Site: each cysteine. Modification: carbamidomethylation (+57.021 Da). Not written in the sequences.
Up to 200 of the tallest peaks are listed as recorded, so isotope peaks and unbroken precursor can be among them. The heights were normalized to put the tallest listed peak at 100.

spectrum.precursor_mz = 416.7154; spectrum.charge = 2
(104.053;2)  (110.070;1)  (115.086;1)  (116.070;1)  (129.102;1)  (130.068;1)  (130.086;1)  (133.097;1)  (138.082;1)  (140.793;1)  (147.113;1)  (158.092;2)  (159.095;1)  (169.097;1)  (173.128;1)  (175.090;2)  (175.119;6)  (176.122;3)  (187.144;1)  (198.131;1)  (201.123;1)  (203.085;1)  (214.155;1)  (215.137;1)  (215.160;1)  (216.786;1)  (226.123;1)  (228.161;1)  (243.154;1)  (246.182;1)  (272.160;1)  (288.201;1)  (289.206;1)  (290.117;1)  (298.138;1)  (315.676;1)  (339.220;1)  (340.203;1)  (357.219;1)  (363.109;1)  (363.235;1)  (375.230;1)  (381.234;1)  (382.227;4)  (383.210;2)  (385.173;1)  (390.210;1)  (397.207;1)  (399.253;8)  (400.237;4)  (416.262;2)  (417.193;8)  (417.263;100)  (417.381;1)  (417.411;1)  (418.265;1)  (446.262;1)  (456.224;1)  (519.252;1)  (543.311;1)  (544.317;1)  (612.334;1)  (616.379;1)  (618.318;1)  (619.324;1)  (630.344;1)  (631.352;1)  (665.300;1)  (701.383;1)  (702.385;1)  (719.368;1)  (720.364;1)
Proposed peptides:
* MASPAEVK (high)
Modified residues: none
Elemental formula: C35H61N9O12S
Monoisotopic mass: 831.4160 Da
Explained intensity: 9%
Cleavages seen: 6 of 7
Measured neutral mass: 831.416 Da
Ion assignments:
ion	m/z
immonium M	104.053
y1-H2O	129.102
y1-NH3	130.086
y1	147.113
a2	175.090
b2	203.085
y2	246.182
y5++	272.160
b3	290.117
internal-PAE	298.138
y6++	315.676
internal-SPAE	385.173
internal-PAEV	397.207
y4	446.262
y5	543.311
y5 M+1	544.317
y6-H2O	612.334
y6	630.344
y6 M+1	631.352
y7	701.383
y7 M+1	702.385
Likely co-fragmented peptide: LTVETNR, charge 2, m/z 416.73; its peaks: y1 175.119, b2 215.137, y3 390.210, y4 519.252, y5 618.318, y6 719.368

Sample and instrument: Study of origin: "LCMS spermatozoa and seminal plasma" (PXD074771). Species of origin: Equus caballus. The peptides come from proteins digested with trypsin. How were the spectra acquired? On Q Exactive HF, using HCD.